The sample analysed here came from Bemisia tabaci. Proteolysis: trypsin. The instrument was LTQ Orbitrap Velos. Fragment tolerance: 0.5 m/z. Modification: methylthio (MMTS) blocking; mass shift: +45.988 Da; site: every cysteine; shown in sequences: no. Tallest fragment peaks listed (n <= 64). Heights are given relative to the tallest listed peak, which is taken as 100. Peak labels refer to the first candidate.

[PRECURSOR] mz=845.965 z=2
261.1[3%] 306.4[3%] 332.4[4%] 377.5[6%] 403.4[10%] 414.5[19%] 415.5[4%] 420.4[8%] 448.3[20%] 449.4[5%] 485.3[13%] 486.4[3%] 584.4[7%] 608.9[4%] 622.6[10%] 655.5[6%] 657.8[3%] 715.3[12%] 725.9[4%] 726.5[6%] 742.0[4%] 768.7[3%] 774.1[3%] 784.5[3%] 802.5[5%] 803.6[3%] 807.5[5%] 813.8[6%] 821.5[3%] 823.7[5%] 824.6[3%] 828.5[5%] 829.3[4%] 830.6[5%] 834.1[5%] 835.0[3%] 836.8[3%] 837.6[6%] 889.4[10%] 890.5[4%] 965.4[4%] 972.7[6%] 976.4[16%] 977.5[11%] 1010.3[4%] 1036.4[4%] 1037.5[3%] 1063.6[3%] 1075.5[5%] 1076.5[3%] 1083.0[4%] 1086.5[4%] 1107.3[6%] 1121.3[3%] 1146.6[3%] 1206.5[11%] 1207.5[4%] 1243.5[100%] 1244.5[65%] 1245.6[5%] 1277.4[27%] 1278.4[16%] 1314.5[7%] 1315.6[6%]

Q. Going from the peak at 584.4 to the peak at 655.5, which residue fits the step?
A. The peaks are 71.1 apart, matching alanine (A) with residue mass 71.0.

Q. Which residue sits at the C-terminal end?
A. Lysine, written K.

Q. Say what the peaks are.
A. 414.5 is y4 | 485.3 is y5 +A | 584.4 is y6 +V | 655.5 is y7 +A | 726.5 is y8 +A | 889.4 is y9 +Y | 976.4 is y10 +S | 1075.5 is y11 +V | 1146.6 is y12 +A | 1243.5 is y13 +P | 622.6 is y13²⁺ | 448.3 is b5 | 715.3 is b8 +PAV | 802.5 is b9 +S | 965.4 is b10 +Y | 1036.4 is b11 +A | 1206.5 is b13 +AV | 1277.4 is b14 +A | 415.5 is y4+i | 449.4 is b5+i | 486.4 is y5+i | 803.6 is b9+i | 890.5 is y9+i | 977.5 is y10+i | 1037.5 is b11+i | 1076.5 is y11+i | 1207.5 is b13+i | 1244.5 is y13+i | 1278.4 is b14+i

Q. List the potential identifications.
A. YAAAAPAVSYAAVAPAVK, probability 0.99